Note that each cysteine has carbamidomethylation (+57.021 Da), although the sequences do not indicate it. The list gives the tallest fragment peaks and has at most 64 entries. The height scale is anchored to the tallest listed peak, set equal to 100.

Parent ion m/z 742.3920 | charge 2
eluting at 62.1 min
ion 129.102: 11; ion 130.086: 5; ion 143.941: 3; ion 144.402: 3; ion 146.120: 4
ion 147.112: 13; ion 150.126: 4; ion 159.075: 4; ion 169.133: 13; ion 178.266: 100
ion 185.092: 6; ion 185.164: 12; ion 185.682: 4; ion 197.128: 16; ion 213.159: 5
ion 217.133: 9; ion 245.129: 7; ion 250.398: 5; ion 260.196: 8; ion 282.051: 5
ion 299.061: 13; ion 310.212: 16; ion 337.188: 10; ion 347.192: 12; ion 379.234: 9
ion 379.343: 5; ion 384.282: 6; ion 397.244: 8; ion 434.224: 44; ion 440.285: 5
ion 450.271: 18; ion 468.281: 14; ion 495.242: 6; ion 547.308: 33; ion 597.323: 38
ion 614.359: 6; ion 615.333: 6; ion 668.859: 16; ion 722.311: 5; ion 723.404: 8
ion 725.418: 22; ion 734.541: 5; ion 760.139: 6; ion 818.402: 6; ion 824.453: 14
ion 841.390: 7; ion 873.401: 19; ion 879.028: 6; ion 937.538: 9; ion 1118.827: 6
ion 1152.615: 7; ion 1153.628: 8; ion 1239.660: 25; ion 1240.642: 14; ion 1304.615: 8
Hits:
- FPSGSALTGTFSALK (0.99)
Modified residues: none | Chemical formula: C68H106N16O21 | Monoisotopic mass: 1482.7718 Da | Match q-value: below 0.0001 | Protein match: Tubulin-specific chaperone E (TBCE, A0A096N7W2)
Assignments:
ion 129.102: 11 <y(1)-H2O>; ion 130.086: 5 <y(1)-NH3>; ion 143.941: 3 <unassigned>; ion 144.402: 3 <unassigned>; ion 146.120: 4 <unassigned>
ion 147.112: 13 <y(1)>; ion 150.126: 4 <unassigned>; ion 159.075: 4 <unassigned>; ion 169.133: 13 <unassigned>; ion 178.266: 100 <unassigned>
ion 185.092: 6 <unassigned>; ion 185.164: 12 <unassigned>; ion 185.682: 4 <unassigned>; ion 197.128: 16 <unassigned>; ion 213.159: 5 <unassigned>
ion 217.133: 9 <a(2)>; ion 245.129: 7 <b(2)>; ion 250.398: 5 <unassigned>; ion 260.196: 8 <y(2)>; ion 282.051: 5 <unassigned>
ion 299.061: 13 <unassigned>; ion 310.212: 16 <unassigned>; ion 337.188: 10 <unassigned>; ion 347.192: 12 <unassigned>; ion 379.234: 9 <unassigned>
ion 379.343: 5 <unassigned>; ion 384.282: 6 <unassigned>; ion 397.244: 8 <unassigned>; ion 434.224: 44 <unassigned>; ion 440.285: 5 <unassigned>
ion 450.271: 18 <unassigned>; ion 468.281: 14 <unassigned>; ion 495.242: 6 <unassigned>; ion 547.308: 33 <unassigned>; ion 597.323: 38 <unassigned>
ion 614.359: 6 <unassigned>; ion 615.333: 6 <unassigned>; ion 668.859: 16 <y(14)^2>; ion 722.311: 5 <unassigned>; ion 723.404: 8 <y(7)>
ion 725.418: 22 <unassigned>; ion 734.541: 5 <unassigned>; ion 760.139: 6 <unassigned>; ion 818.402: 6 <b(9)>; ion 824.453: 14 <y(8)>
ion 841.390: 7 <unassigned>; ion 873.401: 19 <unassigned>; ion 879.028: 6 <unassigned>; ion 937.538: 9 <y(9)>; ion 1118.827: 6 <unassigned>
ion 1152.615: 7 <y(12)>; ion 1153.628: 8 <y(12) 13C>; ion 1239.660: 25 <y(13)>; ion 1240.642: 14 <unassigned>; ion 1304.615: 8 <unassigned>

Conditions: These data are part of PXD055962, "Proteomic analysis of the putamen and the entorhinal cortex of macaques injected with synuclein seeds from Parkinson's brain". Conditions of this sample: organism: Papio (baboon). The digest was prepared with trypsin. MS2 spectra: HCD, acquired on Orbitrap Fusion Lumos.